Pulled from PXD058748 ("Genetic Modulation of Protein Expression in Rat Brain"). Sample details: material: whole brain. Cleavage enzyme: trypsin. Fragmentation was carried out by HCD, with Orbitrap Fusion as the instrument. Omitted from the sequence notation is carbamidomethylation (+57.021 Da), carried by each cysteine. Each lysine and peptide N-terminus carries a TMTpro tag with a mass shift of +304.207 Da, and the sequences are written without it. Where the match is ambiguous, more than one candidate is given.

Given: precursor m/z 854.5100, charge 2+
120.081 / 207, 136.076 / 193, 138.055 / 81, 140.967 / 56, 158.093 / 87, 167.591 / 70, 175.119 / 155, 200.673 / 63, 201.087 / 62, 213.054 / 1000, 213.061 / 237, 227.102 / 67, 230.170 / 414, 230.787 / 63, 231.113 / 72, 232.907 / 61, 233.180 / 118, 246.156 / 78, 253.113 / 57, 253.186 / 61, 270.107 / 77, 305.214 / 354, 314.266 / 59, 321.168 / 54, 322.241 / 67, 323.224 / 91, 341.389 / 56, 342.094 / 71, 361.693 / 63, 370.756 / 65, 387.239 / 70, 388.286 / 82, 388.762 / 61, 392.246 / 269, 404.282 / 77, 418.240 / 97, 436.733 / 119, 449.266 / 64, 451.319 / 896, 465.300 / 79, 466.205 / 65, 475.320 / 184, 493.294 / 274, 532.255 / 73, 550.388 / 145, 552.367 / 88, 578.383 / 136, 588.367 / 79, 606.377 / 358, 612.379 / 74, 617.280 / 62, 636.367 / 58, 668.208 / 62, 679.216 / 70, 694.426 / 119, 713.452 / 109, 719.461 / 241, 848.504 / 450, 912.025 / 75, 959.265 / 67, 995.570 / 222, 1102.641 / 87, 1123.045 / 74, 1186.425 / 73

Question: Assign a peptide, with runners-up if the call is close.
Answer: STLLEFYVK
Assignment confidence: near certain

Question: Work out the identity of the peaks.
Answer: 120.081: immonium F | 136.076: immonium Y | 305.214: tag ion | 392.246: b1 | 451.319: y1 | 465.300: a2 | 493.294: b2 | 550.388: y2 | 578.383: a3 | 588.367: b3-18 | 606.377: b3 | 713.452: y3 | 719.461: b4 | 848.504: b5 | 995.570: b6 | 1102.641: y6

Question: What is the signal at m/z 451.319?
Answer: m/z 451.319 is identified as y1, representing the last residue (K), charge 1+.

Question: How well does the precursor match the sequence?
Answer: By calculation the m/z is 854.5125, which means an error of -2.9 ppm.

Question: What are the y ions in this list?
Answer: y1, y2, y3 and y6.